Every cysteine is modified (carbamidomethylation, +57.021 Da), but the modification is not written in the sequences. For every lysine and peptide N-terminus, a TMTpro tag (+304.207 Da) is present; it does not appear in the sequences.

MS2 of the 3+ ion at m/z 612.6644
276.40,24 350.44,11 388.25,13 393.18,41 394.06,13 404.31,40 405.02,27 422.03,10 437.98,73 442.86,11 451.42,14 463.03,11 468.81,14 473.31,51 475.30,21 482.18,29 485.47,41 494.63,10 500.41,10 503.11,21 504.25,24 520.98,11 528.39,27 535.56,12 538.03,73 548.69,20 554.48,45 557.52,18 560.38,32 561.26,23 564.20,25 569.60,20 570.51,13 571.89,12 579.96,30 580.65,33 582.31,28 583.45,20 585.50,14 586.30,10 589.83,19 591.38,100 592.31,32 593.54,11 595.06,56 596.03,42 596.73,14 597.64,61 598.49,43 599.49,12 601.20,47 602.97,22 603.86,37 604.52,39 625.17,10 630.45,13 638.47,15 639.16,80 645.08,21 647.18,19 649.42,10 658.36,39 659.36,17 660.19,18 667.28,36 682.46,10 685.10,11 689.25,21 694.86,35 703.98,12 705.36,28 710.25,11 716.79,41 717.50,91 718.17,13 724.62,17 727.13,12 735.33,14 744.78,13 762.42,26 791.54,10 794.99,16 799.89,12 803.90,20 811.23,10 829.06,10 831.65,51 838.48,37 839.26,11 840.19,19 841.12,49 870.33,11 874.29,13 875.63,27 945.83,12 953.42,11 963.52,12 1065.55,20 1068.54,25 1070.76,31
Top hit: NALTVAAEDSGVQTR - 90%
Modifications: only the fixed ones; Cleavages seen: 7 of 14; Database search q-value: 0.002; Order taken from the database: N1-A7, Q13-T14
Identified fragments: 404.31 is y3, 473.31 is b7^2, 503.11 is y4, 538.03 is b8^2, 560.38 is y5, 639.16 is b10^2, 647.18 is y6, 658.36 is b11-H2O^2, 667.28 is b11^2, 716.79 is b12^2, 762.42 is y7, 831.65 is b14^2

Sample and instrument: Sample source (organism): Mus musculus. Experimental condition: material: liver; mixed channels: liver from 8 mouse strains (129S1/SvImJ, A/J, C57BL/6J, CAST/EiJ, NOD/ShiLtJ, NZO/HlLtJ, PWK/PhJ, WSB/EiJ). Enzyme: trypsin. Spectra were acquired by CID fragmentation; the instrument was Orbitrap Eclipse. Fragment tolerance: 0.5 m/z.